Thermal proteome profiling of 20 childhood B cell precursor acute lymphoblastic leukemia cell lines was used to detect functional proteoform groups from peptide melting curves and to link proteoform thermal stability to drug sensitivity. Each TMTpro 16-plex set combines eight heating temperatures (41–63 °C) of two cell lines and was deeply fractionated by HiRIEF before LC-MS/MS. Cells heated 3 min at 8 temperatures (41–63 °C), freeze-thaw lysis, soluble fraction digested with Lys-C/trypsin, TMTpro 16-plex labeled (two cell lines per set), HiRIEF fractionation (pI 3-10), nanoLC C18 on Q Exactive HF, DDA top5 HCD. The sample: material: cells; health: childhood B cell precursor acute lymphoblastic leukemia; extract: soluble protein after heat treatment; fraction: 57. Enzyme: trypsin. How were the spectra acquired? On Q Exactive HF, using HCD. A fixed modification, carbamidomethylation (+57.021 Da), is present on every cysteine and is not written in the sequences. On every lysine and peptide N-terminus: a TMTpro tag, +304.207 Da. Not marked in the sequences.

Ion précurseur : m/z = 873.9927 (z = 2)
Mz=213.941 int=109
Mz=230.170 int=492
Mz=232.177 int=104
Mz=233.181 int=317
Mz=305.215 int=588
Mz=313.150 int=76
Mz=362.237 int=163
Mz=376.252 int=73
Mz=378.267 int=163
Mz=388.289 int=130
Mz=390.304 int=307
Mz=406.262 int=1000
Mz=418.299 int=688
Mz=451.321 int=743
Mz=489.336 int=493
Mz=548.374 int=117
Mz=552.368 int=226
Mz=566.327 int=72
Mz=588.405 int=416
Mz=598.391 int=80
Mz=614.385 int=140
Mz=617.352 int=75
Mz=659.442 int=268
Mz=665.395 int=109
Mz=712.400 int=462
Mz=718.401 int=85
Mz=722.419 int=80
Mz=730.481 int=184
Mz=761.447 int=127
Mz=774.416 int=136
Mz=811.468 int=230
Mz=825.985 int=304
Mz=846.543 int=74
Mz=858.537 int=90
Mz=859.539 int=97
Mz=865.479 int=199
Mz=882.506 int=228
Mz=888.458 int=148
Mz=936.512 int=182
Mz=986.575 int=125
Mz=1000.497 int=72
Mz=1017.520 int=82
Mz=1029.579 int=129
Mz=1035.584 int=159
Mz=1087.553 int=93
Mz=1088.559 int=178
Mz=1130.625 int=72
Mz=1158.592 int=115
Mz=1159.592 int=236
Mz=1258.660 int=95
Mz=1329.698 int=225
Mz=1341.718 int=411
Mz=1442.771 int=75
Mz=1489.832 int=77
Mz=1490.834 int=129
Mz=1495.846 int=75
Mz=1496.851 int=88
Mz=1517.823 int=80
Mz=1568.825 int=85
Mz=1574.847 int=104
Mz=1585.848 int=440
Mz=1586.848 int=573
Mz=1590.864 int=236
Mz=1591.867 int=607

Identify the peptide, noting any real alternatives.
TPNTFAVCTK (near certain)

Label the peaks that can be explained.
305.215 -> cleaved tag, 313.150 -> internal-PNT, 378.267 -> a1, 406.262 -> b1, 451.321 -> y1, 552.368 -> y2, 712.400 -> y3, 718.401 -> b4, 811.468 -> y4, 865.479 -> b5, 882.506 -> y5, 936.512 -> b6, 1029.579 -> y6, 1035.584 -> b7, 1130.625 -> y7, 1341.718 -> y9
Likely interfering peptide: IAVAAQNCYK/2 at m/z 873.50, with 489.336 -> b2, 588.405 -> b3, 614.385 -> y2, 659.442 -> b4, 730.481 -> b5, 774.416 -> y3, 858.537 -> b6, 888.458 -> y4, 1087.553 -> y6, 1158.592 -> y7